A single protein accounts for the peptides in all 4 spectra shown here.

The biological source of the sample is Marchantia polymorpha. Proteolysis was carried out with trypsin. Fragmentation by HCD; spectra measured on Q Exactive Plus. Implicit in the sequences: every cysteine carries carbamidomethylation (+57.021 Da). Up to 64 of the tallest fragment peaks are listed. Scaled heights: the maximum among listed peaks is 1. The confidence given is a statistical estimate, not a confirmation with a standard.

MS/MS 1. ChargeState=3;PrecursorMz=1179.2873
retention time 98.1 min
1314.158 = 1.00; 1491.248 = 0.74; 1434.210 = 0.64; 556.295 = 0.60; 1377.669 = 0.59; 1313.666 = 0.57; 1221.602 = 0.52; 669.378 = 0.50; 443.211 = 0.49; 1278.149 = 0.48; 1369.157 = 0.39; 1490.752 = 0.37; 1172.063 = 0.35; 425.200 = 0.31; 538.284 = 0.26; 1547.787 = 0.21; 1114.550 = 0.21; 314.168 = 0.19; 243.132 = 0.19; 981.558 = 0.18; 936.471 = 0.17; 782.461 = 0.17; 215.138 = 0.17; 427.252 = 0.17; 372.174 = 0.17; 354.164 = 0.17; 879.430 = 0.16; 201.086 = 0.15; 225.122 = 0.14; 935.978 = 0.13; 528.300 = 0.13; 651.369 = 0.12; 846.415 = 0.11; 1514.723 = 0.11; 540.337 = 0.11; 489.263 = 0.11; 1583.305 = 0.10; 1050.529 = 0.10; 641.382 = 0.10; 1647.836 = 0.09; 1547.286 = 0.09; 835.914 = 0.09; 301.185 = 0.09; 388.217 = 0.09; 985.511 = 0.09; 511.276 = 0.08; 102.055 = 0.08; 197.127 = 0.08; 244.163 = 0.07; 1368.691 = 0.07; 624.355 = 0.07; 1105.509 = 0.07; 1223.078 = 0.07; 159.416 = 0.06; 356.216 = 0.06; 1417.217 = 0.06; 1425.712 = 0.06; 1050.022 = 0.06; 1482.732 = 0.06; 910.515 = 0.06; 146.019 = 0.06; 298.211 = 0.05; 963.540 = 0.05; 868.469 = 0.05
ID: EIEALLLQAIVDEEVISRPALQSGDEEVTSGPK (confidence 99%)
Marked peaks:
y25^2 13C 1314.158
y28^2 13C 1491.248
y27^2 1434.210
b5 556.295
y26^2 1377.669
y25^2 1313.666
y23^2 1221.602
b6 669.378
b4 443.211
y24^2 1278.149
y26-17^2 1369.157
y28^2 1490.752
y22^2 1172.063
b4-18 425.200
b5-18 538.284
y21^2 1114.550
int. IEA 314.168
b2 243.132
b9 981.558
y18^2 13C 936.471
b7 782.461
a2 215.138
int. IEAL 427.252
b3 372.174
b3-18 354.164
y17^2 879.430
int. EA 201.086
b2-18 225.122
y18^2 935.978
a5 528.300
b6-18 651.369
y8 846.415
y15 1514.723
y5 489.263
y20^2 13C 1050.529
a6 641.382
y16^2 835.914
y3 301.185
y4 388.217
y19^2 985.511
a1 102.055
y2 244.163
y26-18^2 1368.691
y27-17^2 1425.712
y20^2 1050.022
b8 910.515
int. ALL 298.211
b9-18 963.540

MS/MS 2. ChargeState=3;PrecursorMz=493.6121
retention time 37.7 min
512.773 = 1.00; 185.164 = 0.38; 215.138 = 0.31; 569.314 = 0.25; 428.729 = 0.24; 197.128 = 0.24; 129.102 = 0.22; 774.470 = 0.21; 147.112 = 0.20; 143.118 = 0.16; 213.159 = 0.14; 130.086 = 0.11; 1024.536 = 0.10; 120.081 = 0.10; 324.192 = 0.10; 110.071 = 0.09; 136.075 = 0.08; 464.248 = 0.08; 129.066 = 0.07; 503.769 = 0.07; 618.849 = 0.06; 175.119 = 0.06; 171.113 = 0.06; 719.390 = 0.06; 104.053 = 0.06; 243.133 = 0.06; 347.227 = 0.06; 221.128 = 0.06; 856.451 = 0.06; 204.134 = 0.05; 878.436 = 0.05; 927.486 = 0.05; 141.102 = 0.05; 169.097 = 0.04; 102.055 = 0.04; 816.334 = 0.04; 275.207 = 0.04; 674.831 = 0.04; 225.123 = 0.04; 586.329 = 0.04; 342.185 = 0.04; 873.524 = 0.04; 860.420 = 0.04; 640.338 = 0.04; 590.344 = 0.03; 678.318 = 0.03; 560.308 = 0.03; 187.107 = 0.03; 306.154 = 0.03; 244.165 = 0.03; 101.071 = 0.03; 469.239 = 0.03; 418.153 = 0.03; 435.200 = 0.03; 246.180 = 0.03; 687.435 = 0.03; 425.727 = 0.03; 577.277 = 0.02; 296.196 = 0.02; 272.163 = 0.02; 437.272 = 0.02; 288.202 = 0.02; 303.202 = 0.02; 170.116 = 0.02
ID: EIVLPAHEKDTVK (confidence 99%)
Marked peaks:
y9^2 512.773
int. IV-28 185.164
a2 215.138
y10^2 569.314
y7^2 428.729
y1-18 129.102
y1 147.112
int. IV 213.159
y1-17 130.086
y9 1024.536
b3-18 324.192
immonium H 110.071
y8^2 464.248
y9-18^2 503.769
y11^2 618.849
y6 719.390
b2 243.133
y3 347.227
y7 856.451
y8 927.486
int. PA-28 141.102
int. PA 169.097
a1 102.055
b2-18 225.123
y5 590.344
int. PAHEKD 678.318
y10-18^2 560.308
int. PAH 306.154
int. PAHE 435.200
y2 246.180
b4-18 437.272

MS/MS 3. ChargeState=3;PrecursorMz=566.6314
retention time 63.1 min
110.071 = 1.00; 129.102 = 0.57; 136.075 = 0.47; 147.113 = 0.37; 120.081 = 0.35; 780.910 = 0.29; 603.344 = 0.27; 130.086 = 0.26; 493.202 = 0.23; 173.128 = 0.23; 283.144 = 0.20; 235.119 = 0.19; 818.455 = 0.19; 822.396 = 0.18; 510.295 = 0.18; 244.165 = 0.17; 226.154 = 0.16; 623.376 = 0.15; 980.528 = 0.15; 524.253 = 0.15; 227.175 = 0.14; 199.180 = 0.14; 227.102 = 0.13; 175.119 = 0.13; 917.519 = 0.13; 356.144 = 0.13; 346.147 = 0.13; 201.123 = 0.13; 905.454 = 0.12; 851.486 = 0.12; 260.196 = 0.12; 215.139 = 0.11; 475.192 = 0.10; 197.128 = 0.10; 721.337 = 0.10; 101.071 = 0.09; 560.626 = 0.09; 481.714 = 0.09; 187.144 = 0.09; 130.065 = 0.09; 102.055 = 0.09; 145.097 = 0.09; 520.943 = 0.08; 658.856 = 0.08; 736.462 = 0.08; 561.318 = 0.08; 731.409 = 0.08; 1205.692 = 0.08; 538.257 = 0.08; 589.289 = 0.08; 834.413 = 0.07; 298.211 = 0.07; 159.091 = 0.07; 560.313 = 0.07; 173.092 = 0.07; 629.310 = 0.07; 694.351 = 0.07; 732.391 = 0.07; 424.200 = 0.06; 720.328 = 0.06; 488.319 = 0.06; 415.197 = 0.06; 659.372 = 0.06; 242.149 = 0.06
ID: HPEEPKEDIISYIK (confidence 99%)
Marked peaks:
immonium H 110.071
y1-18 129.102
immonium Y 136.075
y1 147.113
y13^2 780.910
y10^2 603.344
y1-17 130.086
b4 493.202
int. IS-28 173.128
b2 235.119
y4 510.295
int. PK 226.154
y5 623.376
y8 980.528
int. II 227.175
int. II-28 199.180
int. PE 227.102
int. PEE 356.144
b3-18 346.147
int. IS 201.123
y7 851.486
y2 260.196
b4-18 475.192
p-18^3 560.626
b8^2 481.714
immonium E 102.055
y13^3 520.943
y11-18^2 658.856
y6 736.462
b9^2 538.257
b11-18^2 629.310
y12^2 732.391
b7^2 424.200
b7-18^2 415.197

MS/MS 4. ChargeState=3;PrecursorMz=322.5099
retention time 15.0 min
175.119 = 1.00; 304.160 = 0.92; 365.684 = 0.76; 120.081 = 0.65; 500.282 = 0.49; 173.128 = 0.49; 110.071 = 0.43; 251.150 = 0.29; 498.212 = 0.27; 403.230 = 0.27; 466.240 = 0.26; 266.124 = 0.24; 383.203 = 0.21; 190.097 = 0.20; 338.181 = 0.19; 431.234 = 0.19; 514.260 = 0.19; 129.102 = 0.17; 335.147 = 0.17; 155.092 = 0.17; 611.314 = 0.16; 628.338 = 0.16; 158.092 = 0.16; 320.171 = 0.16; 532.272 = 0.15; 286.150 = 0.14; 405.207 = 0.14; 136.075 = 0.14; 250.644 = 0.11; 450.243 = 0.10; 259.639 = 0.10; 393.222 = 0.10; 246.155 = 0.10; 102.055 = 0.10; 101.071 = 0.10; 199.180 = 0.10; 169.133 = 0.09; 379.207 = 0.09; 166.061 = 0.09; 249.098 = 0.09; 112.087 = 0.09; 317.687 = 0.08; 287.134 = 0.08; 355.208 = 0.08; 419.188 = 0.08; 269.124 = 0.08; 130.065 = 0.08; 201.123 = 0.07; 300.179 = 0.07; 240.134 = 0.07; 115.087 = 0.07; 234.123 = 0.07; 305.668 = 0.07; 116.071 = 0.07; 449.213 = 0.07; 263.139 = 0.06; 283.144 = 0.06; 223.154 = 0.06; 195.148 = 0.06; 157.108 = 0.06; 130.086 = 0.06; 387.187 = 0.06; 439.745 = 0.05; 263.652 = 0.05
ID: SLHQPVER (confidence 99%)
Marked peaks:
y1 175.119
y2 304.160
y4 500.282
a2 173.128
immonium H 110.071
int. LH 251.150
y3 403.230
b4 466.240
int. HQ 266.124
y6^2 383.203
b3 338.181
y7-17^2 431.234
y5-17 611.314
y5 628.338
y1-17 158.092
b3-18 320.171
y2-18 286.150
y4^2 250.644
immonium E 102.055
immonium Q 101.071
int. LHQ 379.207
immonium R-17 112.087
y2-17 287.134
b2 201.123
y5-18^2 305.668
b4-17 449.213
int. LH-28 223.154
y1-18 157.108
y7^2 439.745

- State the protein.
  Uncharacterized protein (AXG93_2381s1380, A0A176VQ56).